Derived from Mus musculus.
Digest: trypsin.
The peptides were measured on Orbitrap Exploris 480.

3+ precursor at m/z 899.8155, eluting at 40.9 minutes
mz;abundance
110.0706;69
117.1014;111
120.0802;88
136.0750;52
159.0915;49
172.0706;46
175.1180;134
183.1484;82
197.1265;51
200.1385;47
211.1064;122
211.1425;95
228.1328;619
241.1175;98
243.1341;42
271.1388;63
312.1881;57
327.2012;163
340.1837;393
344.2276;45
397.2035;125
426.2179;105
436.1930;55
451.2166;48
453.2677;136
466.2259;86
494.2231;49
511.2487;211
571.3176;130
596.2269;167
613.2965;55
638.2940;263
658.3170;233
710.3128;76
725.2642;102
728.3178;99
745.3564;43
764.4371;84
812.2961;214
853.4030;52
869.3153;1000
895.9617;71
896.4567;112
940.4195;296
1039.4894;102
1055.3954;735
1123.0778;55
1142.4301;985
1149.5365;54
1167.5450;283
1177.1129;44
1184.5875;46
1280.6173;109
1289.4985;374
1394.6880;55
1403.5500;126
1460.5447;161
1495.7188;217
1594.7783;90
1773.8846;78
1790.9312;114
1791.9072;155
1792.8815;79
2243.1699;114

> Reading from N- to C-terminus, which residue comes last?
Arginine, symbol R.

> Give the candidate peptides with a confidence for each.
VQVQPLELPVVTNIQVSSQPDNHR, firm

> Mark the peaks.
ion	m/z
imm(H)	110.0706
y1+	175.1180
a2+	200.1385
b2-NH3+	211.1064
b2+	228.1328
b3+	327.2012
internal PLE	340.1837
y3+	426.2179
internal PLEL	453.2677
y9-H2O++	511.2487
y5+	638.2940
y16++	895.9617
y16++ iso1	896.4567
y8+	940.4195
y9+	1039.4894
y10-H2O+	1149.5365
y10+	1167.5450
y21-H2O++	1177.1129
y11+	1280.6173
y12+	1394.6880
y13+	1495.7188
y14+	1594.7783
y16-NH3+	1773.8846
y16+	1790.9312
y20+	2243.1699